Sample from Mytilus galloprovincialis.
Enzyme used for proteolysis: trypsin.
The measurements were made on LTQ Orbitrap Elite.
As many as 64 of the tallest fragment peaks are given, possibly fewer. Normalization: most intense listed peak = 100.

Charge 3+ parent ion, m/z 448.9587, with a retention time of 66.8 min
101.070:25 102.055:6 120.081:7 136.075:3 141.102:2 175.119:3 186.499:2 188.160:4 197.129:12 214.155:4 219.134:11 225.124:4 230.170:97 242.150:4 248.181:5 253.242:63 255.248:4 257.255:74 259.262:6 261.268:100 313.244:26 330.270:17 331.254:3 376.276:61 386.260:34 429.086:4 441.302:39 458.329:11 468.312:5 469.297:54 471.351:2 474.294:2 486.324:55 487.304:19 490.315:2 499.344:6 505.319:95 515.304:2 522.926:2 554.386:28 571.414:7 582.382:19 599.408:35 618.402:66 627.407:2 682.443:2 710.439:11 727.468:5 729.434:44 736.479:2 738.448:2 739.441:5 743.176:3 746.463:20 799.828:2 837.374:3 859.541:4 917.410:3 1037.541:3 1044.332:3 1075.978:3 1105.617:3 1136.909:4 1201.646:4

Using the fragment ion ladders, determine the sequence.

The precursor ion at m/z 448.9587 carries charge 3+, so its neutral mass is 1343.854 Da.

y ladder as read from the C-terminus, with water plus a proton (19.018) as the base:
y1 376.276: +357.258 = K(+229.16)
y2 505.319: +129.043 = E
y3 618.402: +113.083 = L/I
y4 746.463: +128.061 = Q
y5 859.541: +113.078 = L/I
MH+ - last y ion: 485.32 = a gap (could be K(+229.16) + Q, in either order)

b-ion series, N-terminus onward, starting at 1.007 (a proton):
b2 486.324: +485.317 = a gap (could be K(+229.16) + Q, in either order)
b3 599.408: +113.084 = L/I
b4 727.468: +128.060 = Q
The last b ion falls 599.38 short of MH+ minus water, which corresponds to a stretch of undetermined residues

Together the steps give [gap 485.317]LQLEK(tmt), with each open stretch written as its mass. L is written for L/I.

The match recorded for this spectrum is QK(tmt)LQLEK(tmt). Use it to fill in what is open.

QK(tmt) accounts for the 485.317 gap (calc. 485.316).
Whole peptide: calculated 1343.854 Da, measured 1343.854.

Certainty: confident
Annotation:
ion	m/z
y1 +K(tmt)	376.28
y2 +E	505.32
y3 +L	618.40
y4 +Q	746.46
y5 +L	859.54
b2 +QK(tmt)	486.32
b3 +L	599.41
b4 +Q	727.47
y2-H2O	487.30
y4-NH3	729.43
b2-H2O	468.31
b2-NH3	469.30
b3-NH3	582.38
b4-NH3	710.44
a1	101.07
a2	458.33
a3	571.41
internal LQ-CO	214.16
internal LQ	242.15
internal K(tmt)L	471.35
immonium E	102.06
intact tag	230.17